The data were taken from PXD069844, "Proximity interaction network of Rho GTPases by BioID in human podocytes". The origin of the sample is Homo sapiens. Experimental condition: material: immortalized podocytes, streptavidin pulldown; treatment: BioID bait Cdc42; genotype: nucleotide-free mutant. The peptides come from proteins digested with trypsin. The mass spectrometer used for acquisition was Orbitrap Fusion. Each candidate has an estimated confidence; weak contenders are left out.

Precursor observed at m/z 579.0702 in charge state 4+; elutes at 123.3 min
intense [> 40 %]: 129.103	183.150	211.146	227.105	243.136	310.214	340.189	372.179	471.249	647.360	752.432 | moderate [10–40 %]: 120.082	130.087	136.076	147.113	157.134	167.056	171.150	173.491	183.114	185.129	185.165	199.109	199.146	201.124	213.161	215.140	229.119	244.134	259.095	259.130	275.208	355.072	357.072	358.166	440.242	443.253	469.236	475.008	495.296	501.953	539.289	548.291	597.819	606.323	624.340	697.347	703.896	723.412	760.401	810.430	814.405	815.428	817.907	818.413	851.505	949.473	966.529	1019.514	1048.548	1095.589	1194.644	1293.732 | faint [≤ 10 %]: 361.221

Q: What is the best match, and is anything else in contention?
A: IEEVPELPLVVEDKVEGYKK (almost certain)

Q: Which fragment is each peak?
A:
129.10 → y1-H2O
130.09 → y1-NH3
136.08 → imm(Y)
147.11 → y1
171.15 → internal VV-CO
183.15 → internal LP-CO
185.17 → internal LV-CO
199.11 → internal PE-CO
199.15 → internal VV
201.12 → internal EV-CO
211.15 → internal LP
213.16 → internal LV
215.14 → a2
227.11 → internal PE
229.12 → internal EV
243.14 → b2
259.10 → internal EE
275.21 → y2
310.21 → internal PLV
340.19 → internal PEL
358.17 → internal EEV
372.18 → b3
443.25 → a4
471.25 → b4
495.30 → y4
501.95 → y13 3+
539.29 → y9-H2O 2+
548.29 → y9 2+
597.82 → y10 2+
606.32 → y5-H2O
624.34 → y5
647.36 → y11 2+
697.35 → b6
703.90 → y12 2+
723.41 → y6
752.43 → y13 2+
810.43 → b7
851.51 → y7
966.53 → y8
1095.59 → y9
1194.64 → y10
1293.73 → y11

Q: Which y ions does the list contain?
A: y1, y2, y4, y5, y6, y7, y8, y9, y10, y11, y12 and y13.

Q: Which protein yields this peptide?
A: Large ribosomal subunit protein uL4 (RPL4, P36578), residues 144 to 163.